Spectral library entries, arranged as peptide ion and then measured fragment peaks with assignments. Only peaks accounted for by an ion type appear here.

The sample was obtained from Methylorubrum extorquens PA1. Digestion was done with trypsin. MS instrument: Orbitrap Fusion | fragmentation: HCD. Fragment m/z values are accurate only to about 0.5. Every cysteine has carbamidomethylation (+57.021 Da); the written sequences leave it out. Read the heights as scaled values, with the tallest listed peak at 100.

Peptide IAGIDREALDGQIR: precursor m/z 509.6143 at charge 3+
157.10: 19 y1-H2O or a2
175.12: 8 y1
185.18: 11 b2
242.16: 2 b3
271.16: 4 y2-NH3
473.25: 17 y4
474.26: 7 y4 13C
586.93: 9 y10(2+)
588.34: 5 y5
643.57: 5 y11(2+)
672.02: 100 y12(2+)
701.46: 4 y6
702.37: 2 y6 13C
707.57: 97 y13(2+)
Match confidence: almost certain

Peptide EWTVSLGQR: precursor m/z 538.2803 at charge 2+
157.06: 12 y1-H2O
159.19: 4 immonium W
175.13: 6 y1
288.16: 12 a2
298.11: 21 b2-H2O
316.04: 9 b2
343.22: 7 y3-NH3
360.06: 23 y3
361.07: 6 y3 13C
399.11: 24 b3-H2O
417.15: 4 b3
473.33: 15 y4
474.34: 2 y4 13C
542.26: 2 y5-H2O
543.36: 4 y5-NH3
560.31: 100 y5
561.37: 15 y5 13C
642.34: 2 y6-NH3
659.50: 25 y6
660.44: 5 y6 13C
760.46: 28 y7
761.42: 10 y7 13C
Match confidence: almost certain

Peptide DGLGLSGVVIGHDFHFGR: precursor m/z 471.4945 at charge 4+
120.19: 13 immonium F
173.14: 16 b2
175.20: 20 y1
258.24: 21 a3
286.04: 33 b3
343.18: 20 b4
458.50: 38 y7(2+)
484.93: 14 b11(2+)
486.87: 92 y8(2+)
516.36: 15 y4
543.44: 100 b6 or y9(2+)
592.78: 53 y10(2+)
642.50: 13 y11(2+)
663.42: 24 y5
664.37: 13 y5 13C
670.77: 35 y12(2+)
714.53: 62 y13(2+)
778.48: 36 y6
779.49: 12 y6 13C
915.51: 13 y7
972.53: 48 y8
973.43: 22 y8 13C
1085.55: 13 y9
Match confidence: almost certain

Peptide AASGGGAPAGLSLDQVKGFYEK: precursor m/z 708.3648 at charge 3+
115.16: 19 a2
129.19: 11 y1-H2O
136.21: 9 immonium Y
143.11: 18 b2
269.16: 10 b4-H2O
276.23: 11 y2
436.07: 11 y7(2+)
454.38: 14 b7-H2O
551.54: 40 y15(3+)
575.19: 19 y16(3+)
643.26: 20 y5
644.18: 8 y5 13C
657.57: 10 y11(2+)
742.84: 27 y13(2+)
771.59: 13 y6
778.25: 29 y14(2+)
817.60: 13 y15-H2O(2+)
826.48: 100 y15(2+)
870.48: 11 y7
919.35: 40 y18(2+)
1226.66: 9 y10
1313.86: 13 y11
1314.74: 13 y11 13C
Match confidence: almost certain

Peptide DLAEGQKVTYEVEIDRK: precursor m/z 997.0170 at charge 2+
201.15: 7 a2
429.13: 7 b4
486.40: 8 b5
531.32: 8 y4
626.55: 9 y10(2+)
660.40: 15 y5
690.37: 16 y11(2+)
759.52: 9 y6
783.04: 24 y13(2+)
838.46: 11 y14-H2O(2+)
847.76: 17 y14(2+)
883.05: 21 y15(2+)
888.53: 11 y7
939.61: 22 y16(2+)
942.68: 7 b9
988.36: 100 precursor-H2O(2+)
1051.59: 15 y8
1052.62: 9 y8 13C
1152.67: 50 y9
1251.63: 42 y10
1252.61: 12 y10 13C
1379.76: 18 y11
1380.81: 10 y11 13C
1564.75: 8 y13
Match confidence: almost certain